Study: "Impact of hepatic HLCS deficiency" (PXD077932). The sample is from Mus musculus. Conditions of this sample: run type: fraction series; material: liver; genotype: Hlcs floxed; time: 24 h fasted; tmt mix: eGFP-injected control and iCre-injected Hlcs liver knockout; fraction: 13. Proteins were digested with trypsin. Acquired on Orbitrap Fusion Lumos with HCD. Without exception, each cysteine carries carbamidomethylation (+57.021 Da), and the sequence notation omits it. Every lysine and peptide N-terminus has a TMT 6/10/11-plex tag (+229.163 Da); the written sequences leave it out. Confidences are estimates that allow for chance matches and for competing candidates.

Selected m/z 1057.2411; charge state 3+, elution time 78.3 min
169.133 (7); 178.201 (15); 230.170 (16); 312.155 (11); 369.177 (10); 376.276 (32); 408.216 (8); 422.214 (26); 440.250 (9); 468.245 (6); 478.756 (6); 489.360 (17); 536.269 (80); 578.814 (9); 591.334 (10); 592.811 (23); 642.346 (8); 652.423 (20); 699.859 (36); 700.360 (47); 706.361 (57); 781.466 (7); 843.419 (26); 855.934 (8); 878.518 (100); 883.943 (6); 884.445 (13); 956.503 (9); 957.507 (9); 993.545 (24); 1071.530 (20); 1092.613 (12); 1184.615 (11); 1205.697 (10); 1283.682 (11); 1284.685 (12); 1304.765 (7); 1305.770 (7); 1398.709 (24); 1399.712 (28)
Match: DFVDHIDLVDPVDGVVLVDPEYLK (confidence 99%)
PTMs: only the fixed ones
Calculated monoisotopic mass: 3168.7000 Da
Error: +0.5 ppm
Intensity explained: 93%
From protein: Beta-arrestin-1 (Arrb1, Q8BWG8)
Protein positions: 26-49
Neutral mass: 3168.701 Da
Assigned peaks: 878.518: y5, 536.269: b7^2, 706.361: b4, 700.360: b10^2 M+1, 699.859: b10^2, 376.276: y1, 1399.712: b10 M+1, 843.419: b5, 422.214: b5^2, 1398.709: b10, 993.545: y6, 592.811: b8^2, 652.423: y3, 1071.530: b7, 489.360: y2, 230.170: cleaved tag, 884.445: b14^2 M+1, 1284.685: b9 M+1, 1092.613: y7, 1283.682: b9, 1184.615: b8, 312.155: VDP internal, 369.177: PVDG internal, 1205.697: y8, 591.334: b3, 957.507: b6 M+1, 956.503: b6, 642.346: b9^2, 1305.770: y9 M+1, 781.466: y4, 1304.765: y9, 468.245: PVDGV internal, 883.943: b14^2, 478.756: b6^2